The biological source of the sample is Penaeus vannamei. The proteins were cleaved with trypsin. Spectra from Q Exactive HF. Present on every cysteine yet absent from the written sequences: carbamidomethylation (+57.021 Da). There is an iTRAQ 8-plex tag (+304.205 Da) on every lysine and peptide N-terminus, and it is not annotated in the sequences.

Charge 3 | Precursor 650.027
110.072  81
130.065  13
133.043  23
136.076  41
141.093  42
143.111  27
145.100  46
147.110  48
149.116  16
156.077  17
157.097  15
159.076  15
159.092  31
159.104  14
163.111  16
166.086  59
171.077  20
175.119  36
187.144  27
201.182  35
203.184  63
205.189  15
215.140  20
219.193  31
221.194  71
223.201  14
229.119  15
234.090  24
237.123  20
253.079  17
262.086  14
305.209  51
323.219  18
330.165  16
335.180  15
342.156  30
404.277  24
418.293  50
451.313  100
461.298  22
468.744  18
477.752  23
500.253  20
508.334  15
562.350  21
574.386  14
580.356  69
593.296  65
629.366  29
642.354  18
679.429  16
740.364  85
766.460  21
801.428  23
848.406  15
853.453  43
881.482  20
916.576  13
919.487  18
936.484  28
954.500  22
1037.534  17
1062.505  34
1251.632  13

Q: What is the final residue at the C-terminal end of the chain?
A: Lysine, written K.

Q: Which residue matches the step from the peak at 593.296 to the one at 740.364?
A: A difference of 147.068 is observed; it matches phenylalanine (F), residue mass 147.068.

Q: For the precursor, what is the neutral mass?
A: 1947.059 Da, which is the difference m/z − 1.00728 multiplied by 3.

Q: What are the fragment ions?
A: 451.31 y1, 580.36 y2, 679.43 y3, 766.46 y4, 881.48 y5, 593.30 b3, 740.36 b4, 853.45 b5, 954.50 b6, 562.35 y2-H2O, 936.48 b6-H2O, 1251.63 b9-H2O, 330.17 TLD internal, 133.04 immonium C(cam), 305.21 intact tag

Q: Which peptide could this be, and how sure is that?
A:
1) CGAFITLDSVEK (confidence 0.99)

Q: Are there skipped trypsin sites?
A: None.

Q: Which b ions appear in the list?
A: b3, b4, b5 and b6.

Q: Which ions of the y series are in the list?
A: y1, y2, y3, y4 and y5.